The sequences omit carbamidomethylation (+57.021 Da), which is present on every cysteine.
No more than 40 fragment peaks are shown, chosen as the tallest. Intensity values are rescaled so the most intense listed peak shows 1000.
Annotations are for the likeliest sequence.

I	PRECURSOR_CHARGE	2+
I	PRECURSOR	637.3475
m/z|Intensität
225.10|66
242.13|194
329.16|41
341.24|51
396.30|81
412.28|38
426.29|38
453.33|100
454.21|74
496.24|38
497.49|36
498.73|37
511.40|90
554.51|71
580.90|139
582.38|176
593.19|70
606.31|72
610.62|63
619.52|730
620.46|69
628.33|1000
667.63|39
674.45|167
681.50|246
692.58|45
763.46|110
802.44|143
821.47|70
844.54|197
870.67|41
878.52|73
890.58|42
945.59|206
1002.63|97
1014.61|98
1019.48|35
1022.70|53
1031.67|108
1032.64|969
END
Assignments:
225.10	b2-NH3
242.13	b2
329.16	b3
341.24	y6++
396.30	y3
412.28	b4-H2O
453.33	y4
580.90	y10++
582.38	y5
628.33	precursor-H2O++
674.45	b6-H2O
681.50	y6
821.47	b7
844.54	y7
878.52	b8
945.59	y8
1014.61	y9-H2O
1032.64	y9
Candidates, best first:
* LQSTYVEGLQK(+8.01), probability 99%
PTMs: a heavy SILAC label on K11; Molecular formula: C50[13C]6H92N12[15N]2O19; Intensity explained: 65%; Cleavages seen: 8 of 10

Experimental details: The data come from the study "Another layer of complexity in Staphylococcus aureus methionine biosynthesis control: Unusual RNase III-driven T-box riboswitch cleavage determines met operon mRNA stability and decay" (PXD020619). Taxon: Staphylococcus aureus subsp. aureus str. Newman. Experimental condition: strain: Newman; material: cells; medium: chemically defined medium without methionine; treatment: methionine addition after methionine deprivation; dose: 10 mM methionine. Cleaved with trypsin. Fragment tolerance: 0.5 m/z.